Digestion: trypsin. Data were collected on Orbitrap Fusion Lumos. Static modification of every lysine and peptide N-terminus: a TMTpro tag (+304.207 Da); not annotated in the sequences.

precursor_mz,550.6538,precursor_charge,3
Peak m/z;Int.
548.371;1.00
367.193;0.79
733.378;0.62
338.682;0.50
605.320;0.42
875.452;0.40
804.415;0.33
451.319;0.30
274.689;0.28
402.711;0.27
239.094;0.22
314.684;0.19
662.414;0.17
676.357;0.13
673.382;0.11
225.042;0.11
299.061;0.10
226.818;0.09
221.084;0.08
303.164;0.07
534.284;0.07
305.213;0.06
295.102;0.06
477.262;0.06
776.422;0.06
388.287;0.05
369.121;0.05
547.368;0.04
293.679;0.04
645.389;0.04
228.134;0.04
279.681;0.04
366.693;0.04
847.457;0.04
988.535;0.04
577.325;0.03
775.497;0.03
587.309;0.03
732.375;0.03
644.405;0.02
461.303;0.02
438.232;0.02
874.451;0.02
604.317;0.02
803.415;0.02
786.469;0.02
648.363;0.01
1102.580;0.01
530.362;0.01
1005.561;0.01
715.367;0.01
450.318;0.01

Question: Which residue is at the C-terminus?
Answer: Lysine, written K.

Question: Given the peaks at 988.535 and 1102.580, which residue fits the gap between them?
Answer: Spacing 114.045 -> asparagine (N), residue mass 114.043.

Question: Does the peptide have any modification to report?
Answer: No reportable modification.

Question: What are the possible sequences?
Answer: GDGAAGAALNPK (confidence 99%)

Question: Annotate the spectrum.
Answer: int LN at 228.134 | y2^2 at 274.689 | whole tag at 305.213 | y1 at 451.319 | b2 at 477.262 | y2-H2O at 530.362 | b3 at 534.284 | y2 at 548.371 | a4 at 577.325 | b4-H2O at 587.309 | b4 at 605.320 | y3-H2O at 644.405 | y3-NH3 at 645.389 | a5 at 648.363 | y3 at 662.414 | b5 at 676.357 | b6-H2O at 715.367 | b6 at 733.378 | y4 at 775.497 | a7 at 776.422 | b7 at 804.415 | a8 at 847.457 | b8 at 875.452 | b9 at 988.535 | b10 at 1102.580

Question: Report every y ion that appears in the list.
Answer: y1, y2, y3 and y4.

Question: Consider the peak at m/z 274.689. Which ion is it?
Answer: m/z 274.689 is identified as y2^2, representing the last 2 residues (PK), charge 2+.

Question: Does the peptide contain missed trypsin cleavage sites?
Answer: No missed sites.